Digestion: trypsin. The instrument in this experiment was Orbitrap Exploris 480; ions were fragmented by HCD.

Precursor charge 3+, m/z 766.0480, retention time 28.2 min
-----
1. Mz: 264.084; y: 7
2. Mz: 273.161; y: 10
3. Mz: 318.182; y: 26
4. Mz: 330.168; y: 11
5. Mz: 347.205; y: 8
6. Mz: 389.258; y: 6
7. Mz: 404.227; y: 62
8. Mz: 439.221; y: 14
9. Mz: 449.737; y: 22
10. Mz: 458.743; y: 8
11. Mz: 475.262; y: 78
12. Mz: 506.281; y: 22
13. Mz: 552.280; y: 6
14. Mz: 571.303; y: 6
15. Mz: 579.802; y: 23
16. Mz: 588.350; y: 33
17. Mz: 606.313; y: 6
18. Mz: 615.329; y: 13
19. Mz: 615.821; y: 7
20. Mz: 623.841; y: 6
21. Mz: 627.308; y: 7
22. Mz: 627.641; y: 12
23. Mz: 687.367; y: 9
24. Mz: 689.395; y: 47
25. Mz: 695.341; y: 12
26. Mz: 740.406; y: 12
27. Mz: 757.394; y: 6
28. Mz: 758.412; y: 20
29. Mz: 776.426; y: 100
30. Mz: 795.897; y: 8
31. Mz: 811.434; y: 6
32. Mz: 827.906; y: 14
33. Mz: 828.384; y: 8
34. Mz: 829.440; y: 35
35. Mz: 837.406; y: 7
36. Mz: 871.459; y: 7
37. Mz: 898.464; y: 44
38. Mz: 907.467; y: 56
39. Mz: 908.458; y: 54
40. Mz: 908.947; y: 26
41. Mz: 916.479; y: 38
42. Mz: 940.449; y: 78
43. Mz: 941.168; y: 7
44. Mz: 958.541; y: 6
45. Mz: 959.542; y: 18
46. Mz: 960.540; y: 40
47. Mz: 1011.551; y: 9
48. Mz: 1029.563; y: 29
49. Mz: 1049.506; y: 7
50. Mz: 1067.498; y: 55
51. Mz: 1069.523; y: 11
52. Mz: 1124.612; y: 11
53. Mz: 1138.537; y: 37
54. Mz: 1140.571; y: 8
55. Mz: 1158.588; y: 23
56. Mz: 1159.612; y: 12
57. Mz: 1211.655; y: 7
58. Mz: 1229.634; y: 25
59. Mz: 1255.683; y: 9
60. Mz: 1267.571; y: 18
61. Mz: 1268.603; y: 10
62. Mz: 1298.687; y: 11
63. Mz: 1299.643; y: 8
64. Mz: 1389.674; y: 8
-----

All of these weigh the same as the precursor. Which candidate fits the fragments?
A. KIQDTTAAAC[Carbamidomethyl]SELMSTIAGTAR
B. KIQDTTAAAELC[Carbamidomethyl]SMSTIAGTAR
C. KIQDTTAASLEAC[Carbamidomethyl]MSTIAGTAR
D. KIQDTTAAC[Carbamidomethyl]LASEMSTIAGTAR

Answer: C
For the b and y ions, the match counts are 12 for A, 12 for B, 22 for C and 12 for D.

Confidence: 0.99
Annotation:
m/z 347.205: y3
m/z 404.227: y4
m/z 475.262: y5
m/z 588.350: y6
m/z 689.395: y7
m/z 776.426: y8
m/z 907.467: y9
m/z 1067.498: y10
m/z 1138.537: y11
m/z 1267.571: y12
m/z 687.367: b6
m/z 758.412: b7
m/z 829.440: b8
m/z 916.479: b9
m/z 458.743: b9^2
m/z 1029.563: b10
m/z 1158.588: b11
m/z 579.802: b11^2
m/z 1229.634: b12
m/z 615.329: b12^2
m/z 1389.674: b13
m/z 695.341: b13^2
m/z 1049.506: y10-H2O
m/z 740.406: b7-H2O
m/z 811.434: b8-H2O
m/z 898.464: b9-H2O
m/z 449.737: b9-H2O^2
m/z 1011.551: b10-H2O
m/z 506.281: b10-H2O^2
m/z 1140.571: b11-H2O
m/z 606.313: b12-H2O^2
m/z 330.168: SLE internal